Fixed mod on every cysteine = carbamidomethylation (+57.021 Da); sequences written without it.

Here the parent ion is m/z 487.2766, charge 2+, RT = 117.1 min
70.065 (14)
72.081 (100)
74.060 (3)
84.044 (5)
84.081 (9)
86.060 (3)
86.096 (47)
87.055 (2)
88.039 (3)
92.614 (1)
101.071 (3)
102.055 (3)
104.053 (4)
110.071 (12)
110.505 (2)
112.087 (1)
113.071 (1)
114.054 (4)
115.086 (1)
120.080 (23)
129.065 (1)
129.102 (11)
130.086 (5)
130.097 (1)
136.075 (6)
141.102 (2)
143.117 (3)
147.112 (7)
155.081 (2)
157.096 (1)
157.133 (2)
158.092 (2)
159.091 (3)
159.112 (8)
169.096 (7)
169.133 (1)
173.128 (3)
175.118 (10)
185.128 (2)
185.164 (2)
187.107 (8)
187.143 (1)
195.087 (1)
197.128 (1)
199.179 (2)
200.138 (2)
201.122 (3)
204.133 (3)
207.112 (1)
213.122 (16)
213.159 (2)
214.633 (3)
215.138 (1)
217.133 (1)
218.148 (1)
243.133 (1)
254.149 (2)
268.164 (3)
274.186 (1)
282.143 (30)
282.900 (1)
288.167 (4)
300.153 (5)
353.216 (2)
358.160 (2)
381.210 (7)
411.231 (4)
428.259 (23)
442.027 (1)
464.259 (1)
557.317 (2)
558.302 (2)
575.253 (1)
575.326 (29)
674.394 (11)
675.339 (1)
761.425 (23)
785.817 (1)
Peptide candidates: {"(ac)-AVSVFPGVR": "99%"}
Modified residues: acetylation on the N-terminus
Formula: C45H72N12O12
Calculated monoisotopic mass: 972.5393 Da
Mass error: -0.6 ppm
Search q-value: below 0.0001
Measured neutral mass: 972.539 Da
Stretches of unproven order: P6-G7
Annotation: 175.118 -> y1 +R | 274.186 -> y2 +V | 428.259 -> y4 +PG | 214.633 -> y4^2 | 575.326 -> y5 +F | 288.167 -> y5^2 | 674.394 -> y6 +V | 761.425 -> y7 +S | 114.054 -> b1 +(ac)-A | 213.122 -> b2 +V | 300.153 -> b3 +S | 158.092 -> y1-17 | 411.231 -> y4-17 | 558.302 -> y5-17 | 282.143 -> b3-18 | 381.210 -> b4-18 | 86.060 -> a1 | 185.128 -> a2 | 129.102 -> int(GV-28) | 155.081 -> int(PG) | 157.096 -> int(GV) | 159.112 -> int(VS-28) | 169.096 -> int(VS-18) | 187.107 -> int(VS) | 254.149 -> int(PGV) | 70.065 -> P immonium | 72.081 -> V immonium | 112.087 -> R-17 immonium | 120.080 -> F immonium

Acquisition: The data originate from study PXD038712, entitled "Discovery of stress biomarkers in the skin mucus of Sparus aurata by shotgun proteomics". organism=Sparus aurata. Sample conditions: material: skin mucus; treatment: hypoxia. Digestion was done with trypsin. Mass spectrometer: Q Exactive.